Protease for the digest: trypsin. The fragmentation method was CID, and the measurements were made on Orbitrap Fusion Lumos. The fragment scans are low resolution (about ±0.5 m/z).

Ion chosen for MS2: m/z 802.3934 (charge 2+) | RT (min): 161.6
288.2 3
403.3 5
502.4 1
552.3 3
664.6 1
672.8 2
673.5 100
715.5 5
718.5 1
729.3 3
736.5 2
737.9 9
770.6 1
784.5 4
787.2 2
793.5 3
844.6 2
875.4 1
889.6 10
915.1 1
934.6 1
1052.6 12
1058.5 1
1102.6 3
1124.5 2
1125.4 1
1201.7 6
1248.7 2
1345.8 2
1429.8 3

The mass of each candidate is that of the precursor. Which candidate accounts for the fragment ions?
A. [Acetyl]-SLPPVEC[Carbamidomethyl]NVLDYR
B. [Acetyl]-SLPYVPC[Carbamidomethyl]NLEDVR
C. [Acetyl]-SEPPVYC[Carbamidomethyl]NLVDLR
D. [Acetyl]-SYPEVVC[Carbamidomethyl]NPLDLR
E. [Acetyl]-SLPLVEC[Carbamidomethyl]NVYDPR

Answer: C
Matched b and y ions per candidate: 2 for A, 2 for B, 16 for C, 5 for D and 4 for E.

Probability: 0.99
Ions assigned: 288.2 = y2, 403.3 = y3, 502.4 = y4, 889.6 = y7, 1052.6 = y8, 673.5 = y11^2, 737.9 = y12^2, 552.3 = b5, 715.5 = b6, 875.4 = b7, 1102.6 = b9, 1201.7 = b10, 1429.8 = b12, 793.5 = precursor-H2O^2